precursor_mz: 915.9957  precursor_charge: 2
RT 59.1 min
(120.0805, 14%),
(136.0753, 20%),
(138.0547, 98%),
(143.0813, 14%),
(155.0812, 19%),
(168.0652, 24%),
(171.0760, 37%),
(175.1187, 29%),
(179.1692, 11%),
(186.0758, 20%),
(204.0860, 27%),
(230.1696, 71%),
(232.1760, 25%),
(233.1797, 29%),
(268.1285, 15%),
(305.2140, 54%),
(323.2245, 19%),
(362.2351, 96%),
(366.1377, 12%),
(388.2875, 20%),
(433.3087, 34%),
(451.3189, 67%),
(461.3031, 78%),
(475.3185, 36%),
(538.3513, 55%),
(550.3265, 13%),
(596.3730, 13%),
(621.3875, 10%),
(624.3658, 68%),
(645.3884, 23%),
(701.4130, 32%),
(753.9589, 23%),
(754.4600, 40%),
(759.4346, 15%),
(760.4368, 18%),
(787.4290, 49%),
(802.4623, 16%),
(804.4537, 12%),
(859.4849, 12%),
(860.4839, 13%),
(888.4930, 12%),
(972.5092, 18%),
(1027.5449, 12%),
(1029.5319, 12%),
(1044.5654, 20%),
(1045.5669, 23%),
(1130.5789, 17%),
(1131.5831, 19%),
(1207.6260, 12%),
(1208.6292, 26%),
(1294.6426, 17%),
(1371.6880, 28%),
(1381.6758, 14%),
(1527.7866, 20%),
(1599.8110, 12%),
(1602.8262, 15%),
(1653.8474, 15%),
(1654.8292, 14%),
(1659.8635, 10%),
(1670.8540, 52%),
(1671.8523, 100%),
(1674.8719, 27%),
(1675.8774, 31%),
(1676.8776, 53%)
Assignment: (+304.21)-GVYYQGGTYSK(+304.21), firm, 99%
Calculated monoisotopic mass: 1829.9809 Da | Mass error: -2.2 ppm | Share of listed intensity explained: 41% | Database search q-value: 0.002 | Protein match: Fibrinogen gamma chain (FGG, P02679) | Protein's organism: Homo sapiens | Neutral mass: 1829.977 Da
Peak assignments:
136.0753  Imm-Y
305.2140  intact tag
362.2351  b1
433.3087  a2
451.3189  y1
461.3031  b2
538.3513  y2
596.3730  a3
624.3658  b3
701.4130  y3
759.4346  a4
787.4290  b4
802.4623  y4
859.4849  y5
860.4839  y5 iso1
972.5092  b6
1027.5449  y7-NH3
1029.5319  b7
1044.5654  y7
1045.5669  y7 iso1
1130.5789  b8
1131.5831  b8 iso1
1207.6260  y8

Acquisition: Species of origin: Homo sapiens. Digest: trypsin. Fragmentation: HCD; instrument: Orbitrap Exploris 480.